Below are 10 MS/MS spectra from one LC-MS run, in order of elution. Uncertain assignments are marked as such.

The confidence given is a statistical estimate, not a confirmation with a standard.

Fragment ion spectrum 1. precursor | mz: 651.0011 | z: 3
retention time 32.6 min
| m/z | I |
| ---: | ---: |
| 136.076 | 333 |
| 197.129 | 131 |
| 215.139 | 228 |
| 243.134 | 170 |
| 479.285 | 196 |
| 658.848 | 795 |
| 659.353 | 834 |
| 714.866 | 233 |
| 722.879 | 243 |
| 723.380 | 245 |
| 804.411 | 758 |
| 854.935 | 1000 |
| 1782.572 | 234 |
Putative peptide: ELTYQTEEDRK[Carbamidomethyl]NVLR [very low, 20%] or ELTYQTEED[Carbamidomethyl]RKNVLR [very low, 15%]
Peak identities (first sequence): 854.935 -> y13++ | 659.353 -> y10++ isotope | 658.848 -> y10++ | 804.411 -> y12++ | 136.076 -> immonium Y | 723.380 -> y11++ isotope | 722.879 -> y11++ | 215.139 -> a2 | 479.285 -> y7++ | 243.134 -> b2

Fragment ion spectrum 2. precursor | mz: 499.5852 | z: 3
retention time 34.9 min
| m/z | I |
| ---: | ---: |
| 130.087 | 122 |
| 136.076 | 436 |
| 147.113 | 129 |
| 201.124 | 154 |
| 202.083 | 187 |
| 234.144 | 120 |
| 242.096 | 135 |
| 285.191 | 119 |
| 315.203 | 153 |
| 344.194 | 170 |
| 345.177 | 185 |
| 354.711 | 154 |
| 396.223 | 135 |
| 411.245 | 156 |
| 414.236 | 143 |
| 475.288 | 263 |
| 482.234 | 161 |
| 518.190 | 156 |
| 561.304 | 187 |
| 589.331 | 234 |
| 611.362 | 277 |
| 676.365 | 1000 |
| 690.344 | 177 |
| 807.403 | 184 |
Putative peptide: K[Formyl]KEFEMSNLQSK [low, 45%] or KK[Formyl]EFEMSNLQSK [very low, 35%] or [Formyl]-KKEFEMSNLQSK [very low, 10%]
Peak identities (first sequence): 676.365 -> y6 | 475.288 -> y4 | 589.331 -> y5 | 561.304 -> b4 | 202.083 -> int SN | 345.177 -> y3-NH3 | 807.403 -> y7 | 690.344 -> b5 | 344.194 -> y3-H2O | 414.236 -> b3 | 396.223 -> b3-H2O | 147.113 -> y1 | 130.087 -> y1-NH3 | 234.144 -> y2 | 285.191 -> b2

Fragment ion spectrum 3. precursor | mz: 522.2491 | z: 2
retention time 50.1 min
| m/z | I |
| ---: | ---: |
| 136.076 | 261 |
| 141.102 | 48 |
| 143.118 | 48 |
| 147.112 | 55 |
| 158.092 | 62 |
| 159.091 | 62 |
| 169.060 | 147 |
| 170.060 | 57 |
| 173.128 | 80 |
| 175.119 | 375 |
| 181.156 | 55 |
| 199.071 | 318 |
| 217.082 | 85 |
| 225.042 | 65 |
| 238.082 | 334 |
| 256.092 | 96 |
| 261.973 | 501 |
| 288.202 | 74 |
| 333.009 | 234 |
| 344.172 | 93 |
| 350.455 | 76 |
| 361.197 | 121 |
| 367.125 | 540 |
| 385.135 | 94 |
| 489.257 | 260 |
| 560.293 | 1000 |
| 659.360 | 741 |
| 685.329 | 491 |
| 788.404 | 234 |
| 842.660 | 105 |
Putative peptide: AN[Ammonia-loss]SEVAQWR [medium, 75%]
Peak identities: 560.293 -> y4 | 659.360 -> y5 | 367.125 -> b4-H2O | 175.119 -> y1 | 238.082 -> b3-H2O | 199.071 -> int SE-H2O | 489.257 -> y3 | 788.404 -> y6 | 169.060 -> b2 | 361.197 -> y2 | 256.092 -> b3 | 385.135 -> b4 | 344.172 -> y2-NH3 | 217.082 -> int SE | 158.092 -> y1-NH3 | 159.091 -> immonium W

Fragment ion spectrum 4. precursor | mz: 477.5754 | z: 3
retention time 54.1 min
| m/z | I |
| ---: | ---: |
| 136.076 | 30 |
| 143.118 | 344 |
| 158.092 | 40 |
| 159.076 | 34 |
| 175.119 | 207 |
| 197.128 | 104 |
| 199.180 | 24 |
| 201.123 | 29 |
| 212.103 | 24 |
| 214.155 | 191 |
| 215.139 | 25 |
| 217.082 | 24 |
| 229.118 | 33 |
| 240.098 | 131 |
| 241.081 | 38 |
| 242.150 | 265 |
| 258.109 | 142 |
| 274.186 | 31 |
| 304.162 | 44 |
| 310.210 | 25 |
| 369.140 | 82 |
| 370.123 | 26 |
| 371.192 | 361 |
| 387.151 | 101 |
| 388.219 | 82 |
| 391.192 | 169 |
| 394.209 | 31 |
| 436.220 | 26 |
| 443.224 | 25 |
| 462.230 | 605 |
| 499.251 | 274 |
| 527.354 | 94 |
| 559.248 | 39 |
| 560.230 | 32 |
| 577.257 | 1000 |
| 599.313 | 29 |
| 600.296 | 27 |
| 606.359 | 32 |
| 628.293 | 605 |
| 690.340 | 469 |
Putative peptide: [Carbamidomethyl]-IAEQELLDASER [medium, 75%]
Peak identities: 577.257 -> y5 | 462.230 -> y4 | 628.293 -> b5 | 690.340 -> y6 | 371.192 -> b3 | 143.118 -> a1 | 499.251 -> b4 | 242.150 -> b2 | 175.119 -> y1 | 214.155 -> a2 | 391.192 -> y3 | 258.109 -> int EQ | 240.098 -> int EQ-H2O | 387.151 -> int EQE | 369.140 -> int EQE-H2O | 304.162 -> y2 | 158.092 -> y1-NH3 | 559.248 -> y5-H2O | 159.076 -> int AS | 229.118 -> int LD | 560.230 -> y5-NH3 | 201.123 -> int LD-CO | 600.296 -> a5 | 217.082 -> int SE

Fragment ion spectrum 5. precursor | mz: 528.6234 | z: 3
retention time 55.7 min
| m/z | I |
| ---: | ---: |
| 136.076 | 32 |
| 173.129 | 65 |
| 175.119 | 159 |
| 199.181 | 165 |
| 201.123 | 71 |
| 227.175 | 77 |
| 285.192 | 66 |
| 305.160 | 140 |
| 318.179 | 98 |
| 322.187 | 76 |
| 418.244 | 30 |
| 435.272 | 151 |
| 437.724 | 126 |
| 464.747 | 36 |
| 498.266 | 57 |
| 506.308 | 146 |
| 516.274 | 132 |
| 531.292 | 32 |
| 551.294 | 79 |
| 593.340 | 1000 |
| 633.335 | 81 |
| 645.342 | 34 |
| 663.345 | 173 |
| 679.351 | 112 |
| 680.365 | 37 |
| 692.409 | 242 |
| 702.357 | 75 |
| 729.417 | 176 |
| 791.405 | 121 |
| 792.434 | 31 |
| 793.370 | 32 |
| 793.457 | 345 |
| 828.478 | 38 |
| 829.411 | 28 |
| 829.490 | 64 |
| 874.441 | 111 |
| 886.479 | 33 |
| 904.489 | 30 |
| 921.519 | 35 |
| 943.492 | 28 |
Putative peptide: KK[Formyl]GSSFQTVSALFR [medium, 80%] or K[Formyl]KGSSFQTVSALFR [very low, 5%]
Peak identities (first sequence): 593.340 -> y5 | 793.457 -> y7 | 692.409 -> y6 | 663.345 -> b6 | 175.119 -> y1 | 435.272 -> y3 | 506.308 -> y4 | 305.160 -> y2-NH3 | 516.274 -> b5 | 437.724 -> b8-H2O++ | 791.405 -> b7 | 874.441 -> b8-H2O | 322.187 -> y2 | 201.123 -> int TV | 285.192 -> b2 | 173.129 -> int TV-CO | 498.266 -> b5-H2O | 921.519 -> y8 | 645.342 -> b6-H2O | 792.434 -> precursor++ | 418.244 -> y3-NH3 | 904.489 -> y8-NH3

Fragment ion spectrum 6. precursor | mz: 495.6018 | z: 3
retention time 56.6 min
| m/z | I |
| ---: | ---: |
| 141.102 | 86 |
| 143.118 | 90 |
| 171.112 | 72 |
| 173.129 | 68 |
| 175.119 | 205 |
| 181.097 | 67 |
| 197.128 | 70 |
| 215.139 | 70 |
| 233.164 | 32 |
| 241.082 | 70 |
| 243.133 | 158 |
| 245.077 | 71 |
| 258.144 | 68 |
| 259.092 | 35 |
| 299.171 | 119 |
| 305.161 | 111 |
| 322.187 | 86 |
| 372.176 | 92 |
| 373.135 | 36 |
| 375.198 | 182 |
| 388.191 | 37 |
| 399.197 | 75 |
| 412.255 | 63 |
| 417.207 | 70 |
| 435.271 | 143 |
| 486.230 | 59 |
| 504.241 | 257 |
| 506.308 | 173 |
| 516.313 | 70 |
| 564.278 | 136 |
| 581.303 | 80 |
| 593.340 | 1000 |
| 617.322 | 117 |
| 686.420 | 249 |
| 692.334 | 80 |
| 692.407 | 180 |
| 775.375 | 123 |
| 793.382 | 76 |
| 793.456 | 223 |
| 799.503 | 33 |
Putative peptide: [Carbamidomethyl]-KGSSFQTVSALFR [medium, 65%] or K[Carbamidomethyl]GSSFQTVSALFR [very low, 5%]
Peak identities (first sequence): 593.340 -> y5 | 793.456 -> y7 | 175.119 -> y1 | 692.407 -> y6 | 506.308 -> y4 | 435.271 -> y3 | 564.278 -> b5 | 775.375 -> b7-H2O | 305.161 -> y2-NH3 | 322.187 -> y2 | 692.334 -> b6 | 793.382 -> b7 | 399.197 -> b4-H2O | 417.207 -> b4 | 258.144 -> int VSA | 388.191 -> b7-H2O++

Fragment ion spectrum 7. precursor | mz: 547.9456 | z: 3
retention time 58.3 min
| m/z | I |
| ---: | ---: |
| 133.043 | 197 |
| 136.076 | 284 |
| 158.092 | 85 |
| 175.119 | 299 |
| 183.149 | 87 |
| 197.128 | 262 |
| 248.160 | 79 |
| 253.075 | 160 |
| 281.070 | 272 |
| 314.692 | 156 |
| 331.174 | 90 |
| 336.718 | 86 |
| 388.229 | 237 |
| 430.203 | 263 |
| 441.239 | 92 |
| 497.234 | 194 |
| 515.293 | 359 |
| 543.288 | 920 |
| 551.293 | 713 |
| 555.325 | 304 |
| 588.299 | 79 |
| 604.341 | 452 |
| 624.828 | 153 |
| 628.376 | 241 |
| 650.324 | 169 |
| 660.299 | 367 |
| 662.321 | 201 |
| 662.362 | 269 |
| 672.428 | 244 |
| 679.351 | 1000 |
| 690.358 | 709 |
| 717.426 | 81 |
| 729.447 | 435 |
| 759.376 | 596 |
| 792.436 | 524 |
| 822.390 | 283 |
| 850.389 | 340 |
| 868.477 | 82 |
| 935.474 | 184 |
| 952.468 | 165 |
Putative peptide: [Carbamidomethyl]-RESIFC[Carbamidomethyl]IQYNVR [low, 60%] or RE[Carbamidomethyl]SIFC[Carbamidomethyl]IQYNVR [very low, 5%]
Peak identities (first sequence): 679.351 -> y5 | 543.288 -> b4 | 551.293 -> y4 | 690.358 -> b5 | 792.436 -> y6 | 515.293 -> a4 | 850.389 -> b6 | 175.119 -> y1 | 136.076 -> immonium Y | 822.390 -> a6 | 662.362 -> a5 | 430.203 -> b3 | 388.229 -> y3 | 662.321 -> y5-NH3 | 133.043 -> immonium C(cam) | 650.324 -> y10++ | 952.468 -> y7 | 158.092 -> y1-NH3

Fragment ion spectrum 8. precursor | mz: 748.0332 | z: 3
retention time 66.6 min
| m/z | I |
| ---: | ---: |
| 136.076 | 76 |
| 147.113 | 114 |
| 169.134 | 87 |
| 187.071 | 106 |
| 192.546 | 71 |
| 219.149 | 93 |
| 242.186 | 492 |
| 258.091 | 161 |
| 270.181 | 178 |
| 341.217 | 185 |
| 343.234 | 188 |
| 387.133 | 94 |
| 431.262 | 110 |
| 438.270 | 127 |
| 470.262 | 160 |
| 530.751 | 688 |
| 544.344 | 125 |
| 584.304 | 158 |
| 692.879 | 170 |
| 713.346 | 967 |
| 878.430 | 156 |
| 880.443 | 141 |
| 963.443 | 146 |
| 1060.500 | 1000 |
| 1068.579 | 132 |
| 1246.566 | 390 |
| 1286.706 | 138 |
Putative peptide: [Carbamidomethyl]-VLAENEIGIGEPC[Carbamidomethyl]ETTEPVK [medium, 75%]
Peak identities: 1060.500 -> y9 | 713.346 -> b6 | 530.751 -> y9++ | 242.186 -> a2 | 1246.566 -> y11 | 343.234 -> y3 | 341.217 -> b3 | 270.181 -> b2 | 258.091 -> int PC[Carbamidomethyl] | 470.262 -> b4 | 584.304 -> b5 | 963.443 -> y8 | 147.113 -> y1 | 187.071 -> int GE | 387.133 -> int EPC[Carbamidomethyl]

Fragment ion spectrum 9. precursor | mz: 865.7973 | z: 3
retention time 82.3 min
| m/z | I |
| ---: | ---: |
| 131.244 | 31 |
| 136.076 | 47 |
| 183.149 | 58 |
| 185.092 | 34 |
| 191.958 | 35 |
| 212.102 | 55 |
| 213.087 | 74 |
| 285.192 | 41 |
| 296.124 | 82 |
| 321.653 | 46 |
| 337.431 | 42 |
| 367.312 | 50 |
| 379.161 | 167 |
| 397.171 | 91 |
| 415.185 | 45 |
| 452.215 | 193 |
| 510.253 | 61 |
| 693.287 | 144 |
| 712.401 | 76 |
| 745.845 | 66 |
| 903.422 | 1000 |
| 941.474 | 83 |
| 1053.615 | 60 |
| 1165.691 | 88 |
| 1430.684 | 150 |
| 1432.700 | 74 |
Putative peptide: [Carbamidomethyl]-VKAENIIGLGLPDTTIPIEC[Carbamidomethyl]QEK [very low, 30%] or VK[Carbamidomethyl]AENIIGLGLPDTTIPIEC[Carbamidomethyl]QEK [very low, 5%]
Peak identities (first sequence): 903.422 -> y7 | 452.215 -> y7++ | 1430.684 -> y12 | 693.287 -> y5 | 1165.691 -> b11 | 712.401 -> b6 | 213.087 -> int PD | 285.192 -> b2 | 185.092 -> int PD-CO

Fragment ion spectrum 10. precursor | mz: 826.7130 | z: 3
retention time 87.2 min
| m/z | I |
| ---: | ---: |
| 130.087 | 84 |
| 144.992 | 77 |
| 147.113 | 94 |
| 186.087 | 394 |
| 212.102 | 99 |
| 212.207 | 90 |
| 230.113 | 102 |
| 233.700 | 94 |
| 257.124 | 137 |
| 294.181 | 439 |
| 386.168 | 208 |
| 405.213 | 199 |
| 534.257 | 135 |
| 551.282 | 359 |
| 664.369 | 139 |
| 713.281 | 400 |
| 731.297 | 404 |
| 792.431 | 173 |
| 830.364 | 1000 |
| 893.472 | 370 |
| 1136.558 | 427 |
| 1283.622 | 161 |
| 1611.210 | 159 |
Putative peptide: [Carbamidomethyl]-AGAEGSSNVFSMFDQTQIQEFK [medium, 75%]
Peak identities: 830.364 -> b9 | 294.181 -> y2 | 1136.558 -> y9 | 731.297 -> b8 | 713.281 -> b8-H2O | 186.087 -> b2 | 893.472 -> y7 | 551.282 -> y4 | 386.168 -> b4 | 405.213 -> y3-H2O | 792.431 -> y6 | 1283.622 -> y10 | 664.369 -> y5 | 257.124 -> b3 | 534.257 -> y4-NH3 | 230.113 -> int QT | 212.102 -> int QT-H2O | 147.113 -> y1 | 130.087 -> y1-NH3

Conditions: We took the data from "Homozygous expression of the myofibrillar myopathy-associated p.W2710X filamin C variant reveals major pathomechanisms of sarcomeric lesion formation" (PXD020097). Sample from Mus musculus. Sample conditions: material: soleus muscle fiber sarcoplasm, laser-microdissected; extract: tryptic digest. Protease: trypsin. Spectra from Q Exactive.